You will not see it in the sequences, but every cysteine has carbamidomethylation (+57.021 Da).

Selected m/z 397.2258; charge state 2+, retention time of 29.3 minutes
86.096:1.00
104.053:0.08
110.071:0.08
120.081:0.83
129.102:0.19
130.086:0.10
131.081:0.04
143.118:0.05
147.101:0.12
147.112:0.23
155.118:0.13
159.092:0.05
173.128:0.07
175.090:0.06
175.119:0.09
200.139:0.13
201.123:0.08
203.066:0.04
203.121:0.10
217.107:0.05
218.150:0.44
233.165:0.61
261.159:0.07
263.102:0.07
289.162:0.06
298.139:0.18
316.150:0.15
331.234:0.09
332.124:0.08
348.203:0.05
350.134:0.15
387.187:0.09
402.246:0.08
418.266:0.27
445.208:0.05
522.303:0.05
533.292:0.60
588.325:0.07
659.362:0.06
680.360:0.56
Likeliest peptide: LFDSLAK
ID confidence: 0.99
Molecular formula: C37H60N8O11
Calculated mass: 792.4382 Da
Intensity explained: 82%
Bond coverage: 6 of 6
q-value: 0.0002
Protein: Cystathionine gamma-synthase (metB, P00935)
Residues: 107-113
Taxon: Escherichia coli
Measured neutral mass: 792.437 Da
Residues the ladder does not order: none
Identified fragments: 147.112 y1, 218.150 y2, 331.234 y3, 418.266 y4, 533.292 y5, 680.360 y6, 261.159 b2, 129.102 y1-H2O, 130.086 y1-NH3, 200.139 y2-H2O, 201.123 y2-NH3, 445.208 b4-H2O, 233.165 a2, 203.066 int(DS), 263.102 int(FD), 298.139 int(DSL-H2O), 316.150 int(DSL), 332.124 int(FDS-H2O), 350.134 int(FDS), 387.187 int(DSLA), 86.096 immonium L/I, 120.081 immonium F

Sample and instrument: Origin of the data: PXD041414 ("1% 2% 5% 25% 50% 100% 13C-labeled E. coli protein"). Sample source (organism): Escherichia coli. Experimental condition: material: cells; medium: M9 minimal medium with glucose; extract: TCA-acetone protein extract, FASP tryptic digest; treatment: 13C-glucose labelling; dose: 5% 13C atom abundance. The proteins had been digested by trypsin. The instrument was Orbitrap Fusion, and the fragmentation method was HCD.